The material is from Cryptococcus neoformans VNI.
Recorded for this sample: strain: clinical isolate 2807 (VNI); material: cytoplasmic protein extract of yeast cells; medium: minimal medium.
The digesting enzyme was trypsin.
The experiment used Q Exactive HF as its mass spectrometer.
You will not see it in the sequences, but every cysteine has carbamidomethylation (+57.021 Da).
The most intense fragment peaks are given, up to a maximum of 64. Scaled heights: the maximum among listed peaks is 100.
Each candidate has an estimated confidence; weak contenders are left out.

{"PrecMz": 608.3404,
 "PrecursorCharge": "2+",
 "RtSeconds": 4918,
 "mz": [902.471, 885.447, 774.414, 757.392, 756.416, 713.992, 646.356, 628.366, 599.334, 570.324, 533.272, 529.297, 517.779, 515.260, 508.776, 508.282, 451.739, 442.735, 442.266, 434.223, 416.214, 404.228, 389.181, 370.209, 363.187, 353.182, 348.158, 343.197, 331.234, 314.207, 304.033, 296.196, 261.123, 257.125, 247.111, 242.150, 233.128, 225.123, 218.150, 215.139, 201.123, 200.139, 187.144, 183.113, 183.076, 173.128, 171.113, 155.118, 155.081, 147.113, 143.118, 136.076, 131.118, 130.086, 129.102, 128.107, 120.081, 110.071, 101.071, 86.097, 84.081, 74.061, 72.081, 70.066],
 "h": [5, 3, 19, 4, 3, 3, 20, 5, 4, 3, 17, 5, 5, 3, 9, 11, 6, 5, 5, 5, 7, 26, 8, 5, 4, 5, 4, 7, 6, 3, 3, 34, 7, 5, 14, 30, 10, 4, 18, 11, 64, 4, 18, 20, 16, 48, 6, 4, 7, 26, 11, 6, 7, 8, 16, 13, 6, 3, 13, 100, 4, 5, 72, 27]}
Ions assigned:
147.11,y1 +K
218.15,y2 +A
404.23,y3 +W
533.27,y4 +E
646.36,y5 +L
774.41,y6 +Q
902.47,y7 +Q
451.74,y7^2
508.28,y8^2 +L
201.12,b2 +VT
314.21,b3 +L
442.27,b4 +Q
570.32,b5 +Q
129.10,y1-18
130.09,y1-17
200.14,y2-18
515.26,y4-18
757.39,y6-17
885.45,y7-17
442.74,y7-18^2
183.11,b2-18
296.20,b3-18
173.13,a2
599.33,prec-18^2
187.14,int. TL-28
215.14,int. TL
242.15,int. LQ
257.13,int. QQ
343.20,int. TLQ
370.21,int. LQQ
72.08,imm V
74.06,imm T
84.08,imm K-17
86.10,imm L/I
101.07,imm Q
Interpretation: VTLQQLEWAK (99%)
Matched intensity: 75%
Backbone bonds with an ion: 8 of 9
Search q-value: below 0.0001
Organism: Cryptococcus neoformans